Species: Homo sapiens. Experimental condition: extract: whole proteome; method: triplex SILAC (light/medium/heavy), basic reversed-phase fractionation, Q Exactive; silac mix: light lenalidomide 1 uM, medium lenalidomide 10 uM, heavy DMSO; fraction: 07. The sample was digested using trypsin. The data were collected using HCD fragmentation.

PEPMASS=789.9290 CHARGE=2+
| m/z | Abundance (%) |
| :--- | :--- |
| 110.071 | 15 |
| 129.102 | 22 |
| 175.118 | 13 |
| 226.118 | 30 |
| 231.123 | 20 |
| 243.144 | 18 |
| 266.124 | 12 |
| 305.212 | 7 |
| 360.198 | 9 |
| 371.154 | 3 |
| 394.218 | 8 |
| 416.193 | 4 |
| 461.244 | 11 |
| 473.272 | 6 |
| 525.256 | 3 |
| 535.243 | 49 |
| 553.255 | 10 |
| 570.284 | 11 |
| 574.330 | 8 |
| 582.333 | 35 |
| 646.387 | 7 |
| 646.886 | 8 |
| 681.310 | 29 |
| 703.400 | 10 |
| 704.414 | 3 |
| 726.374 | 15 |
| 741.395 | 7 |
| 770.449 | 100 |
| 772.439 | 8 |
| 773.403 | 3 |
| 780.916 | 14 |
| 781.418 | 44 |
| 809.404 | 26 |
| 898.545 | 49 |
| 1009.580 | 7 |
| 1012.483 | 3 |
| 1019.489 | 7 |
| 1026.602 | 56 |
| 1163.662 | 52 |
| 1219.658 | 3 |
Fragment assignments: y1 at 175.12; y3 at 360.20; y4 at 461.24; y5 at 574.33; y7 at 770.45; y8 at 898.55; y9 at 1026.60; y10 at 1163.66; y10^2 at 582.33; y11^2 at 646.39; y12^2 at 703.40; b3 at 416.19; b4 at 553.26; b5 at 681.31; b6 at 809.40; b10 at 1219.66; y9-17 at 1009.58; b4-18 at 535.24; a4 at 525.26; parent-18^2 at 780.92; parent-17^2 at 781.42; int. NK at 243.14; int. HQ at 266.12; int. KHQ at 394.22; H immonium at 110.07; y11^2 13C at 646.89
Peptide call: (ac)-MNKHQKPVLTGQR (almost certain)
Precursor mass error: -1.6 ppm | Matched intensity: 81% | Bond coverage: 10 of 12 | From protein: eIF5-mimic protein 1 (BZW2, Q9Y6E2) | Location: 1-13 | Organism: Homo sapiens | Neutral mass: 1577.843 Da | Residues whose order the peaks leave open: P7-V8, G11-Q12